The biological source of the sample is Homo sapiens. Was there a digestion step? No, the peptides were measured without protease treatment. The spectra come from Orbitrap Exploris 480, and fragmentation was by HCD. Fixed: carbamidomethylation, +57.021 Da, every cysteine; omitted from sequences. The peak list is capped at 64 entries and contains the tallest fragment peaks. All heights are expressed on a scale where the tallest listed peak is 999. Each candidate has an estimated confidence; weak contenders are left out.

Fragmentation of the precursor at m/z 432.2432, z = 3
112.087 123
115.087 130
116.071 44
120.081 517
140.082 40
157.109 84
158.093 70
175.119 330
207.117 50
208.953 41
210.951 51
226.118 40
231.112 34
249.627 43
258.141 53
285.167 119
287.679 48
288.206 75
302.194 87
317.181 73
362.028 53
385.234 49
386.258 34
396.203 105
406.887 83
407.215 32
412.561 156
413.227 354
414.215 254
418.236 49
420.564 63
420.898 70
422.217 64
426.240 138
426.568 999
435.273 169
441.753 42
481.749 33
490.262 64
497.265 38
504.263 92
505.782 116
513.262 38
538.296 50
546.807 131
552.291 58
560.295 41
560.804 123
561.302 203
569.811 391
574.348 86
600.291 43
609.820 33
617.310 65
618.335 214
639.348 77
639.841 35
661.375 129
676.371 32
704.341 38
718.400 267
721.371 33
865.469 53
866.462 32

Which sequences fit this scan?
RQQFGSRFLR (prob. 0.99)

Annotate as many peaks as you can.
112.087 is imm. R-NH3, 120.081 is imm. F, 157.109 is y1-H2O, 158.093 is y1-NH3, 175.119 is y1, 207.117 is b3 2+, 285.167 is b2, 287.679 is y4-NH3 2+, 288.206 is y2, 385.234 is a3, 396.203 is b3-NH3, 413.227 is b3, 422.217 is b7-NH3 2+, 426.240 is precursor-H2O 3+, 426.568 is precursor-NH3 3+, 435.273 is y3, 441.753 is y7 2+, 497.265 is y8-NH3 2+, 504.263 is b8 2+, 505.782 is y8 2+, 552.291 is b9-NH3 2+, 560.295 is b4, 560.804 is b9 2+, 561.302 is y9-NH3 2+, 569.811 is y9 2+, 574.348 is y4-NH3, 600.291 is b5-NH3, 661.375 is y5-NH3, 718.400 is y6-NH3, 865.469 is y7-NH3